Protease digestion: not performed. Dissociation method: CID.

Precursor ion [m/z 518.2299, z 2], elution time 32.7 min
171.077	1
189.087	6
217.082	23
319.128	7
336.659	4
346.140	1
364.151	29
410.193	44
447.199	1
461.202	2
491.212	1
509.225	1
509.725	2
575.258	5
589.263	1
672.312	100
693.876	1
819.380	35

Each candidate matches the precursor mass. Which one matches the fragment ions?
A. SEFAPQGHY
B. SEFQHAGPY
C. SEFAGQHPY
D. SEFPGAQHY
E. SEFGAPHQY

(D)
Series b and y, matched ions: 6 for A, 6 for B, 6 for C, 10 for D and 8 for E.

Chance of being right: 99%
Assignments:
a2 189.087
b2 217.082
y6++ 336.659
b3-H2O 346.140
b3 364.151
y7++ 410.193
y3 447.199
b4 461.202
p-H2O++ 509.225
p-H2O++ isotope 509.725
y5 575.258
b6 589.263
y6 672.312
y7 819.380